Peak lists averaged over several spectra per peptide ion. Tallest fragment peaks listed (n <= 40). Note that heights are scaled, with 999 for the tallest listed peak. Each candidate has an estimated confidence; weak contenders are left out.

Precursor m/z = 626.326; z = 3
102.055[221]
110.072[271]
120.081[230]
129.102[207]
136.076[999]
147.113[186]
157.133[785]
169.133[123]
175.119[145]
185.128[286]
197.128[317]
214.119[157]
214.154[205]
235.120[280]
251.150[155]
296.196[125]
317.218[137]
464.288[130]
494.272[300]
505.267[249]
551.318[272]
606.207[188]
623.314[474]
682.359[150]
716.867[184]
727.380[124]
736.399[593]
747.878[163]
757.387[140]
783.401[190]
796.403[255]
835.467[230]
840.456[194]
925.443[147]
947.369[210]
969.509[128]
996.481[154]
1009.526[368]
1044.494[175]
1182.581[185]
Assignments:
  102.06 imm(E)
  110.07 imm(H)
  120.08 imm(F)
  129.10 y1-H2O
  136.08 imm(Y)
  147.11 y1
  157.13 a2
  185.13 b2
  235.12 internal PH
  251.15 internal HL
  317.22 y3
  464.29 y4
  551.32 y5
  682.36 y6
  716.87 y13++
  796.40 y7
  925.44 y8
  996.48 y9
  1182.58 y11
Top candidate: ALYPHLSVAENMSFGLK, secure
Mods: none; Chemical formula: C86H133N21O24S; Theoretical neutral mass: 1875.9553 Da; Protein's organism: Escherichia coli; Residues the ladder does not order: A1-L2, Y3-P4, H5-L6, S7-V8, G15-L16

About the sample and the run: The sample analysed here came from Escherichia coli. Frag. method: HCD.